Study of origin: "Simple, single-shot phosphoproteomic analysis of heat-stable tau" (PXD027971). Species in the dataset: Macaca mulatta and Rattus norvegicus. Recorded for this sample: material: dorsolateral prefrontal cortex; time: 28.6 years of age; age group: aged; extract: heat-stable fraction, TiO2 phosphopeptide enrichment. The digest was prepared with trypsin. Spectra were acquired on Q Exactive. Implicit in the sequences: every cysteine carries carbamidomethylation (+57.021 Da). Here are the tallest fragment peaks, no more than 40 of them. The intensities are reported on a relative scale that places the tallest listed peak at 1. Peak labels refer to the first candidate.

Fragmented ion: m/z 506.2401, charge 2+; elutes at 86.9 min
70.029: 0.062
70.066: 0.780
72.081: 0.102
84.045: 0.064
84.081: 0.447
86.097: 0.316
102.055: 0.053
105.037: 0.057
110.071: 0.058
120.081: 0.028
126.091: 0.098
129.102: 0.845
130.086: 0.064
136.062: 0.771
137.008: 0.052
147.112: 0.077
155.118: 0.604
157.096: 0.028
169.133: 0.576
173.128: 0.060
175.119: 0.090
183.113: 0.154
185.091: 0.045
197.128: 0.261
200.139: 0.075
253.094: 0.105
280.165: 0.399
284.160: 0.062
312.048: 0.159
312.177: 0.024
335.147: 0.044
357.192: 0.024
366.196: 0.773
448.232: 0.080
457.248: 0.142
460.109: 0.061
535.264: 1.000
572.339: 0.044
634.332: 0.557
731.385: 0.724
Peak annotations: y1 175.119, y2 335.147, y3 448.232, y4 535.264, y5 634.332, y6 731.385, y6++ 366.196, y6-H2O++ 357.192, b2-H3PO4 183.113, b3-H3PO4 280.165, a2 253.094, prec-H3PO4++ 457.248, internal-PV-CO 169.133, internal-PV 197.128, internal-PVS 284.160, imm(P) 70.066, imm(V) 72.081, imm(L/I) 86.097
Candidates:
1) S(+79.97)LPVSICR (99%)
Calculated monoisotopic mass: 1010.4620 Da | Mass error: +3.6 ppm | Intensity explained: 62% | Backbone bonds with an ion: 6 of 7 | Neutral mass: 1010.466 Da | Order taken from the database: S1-L2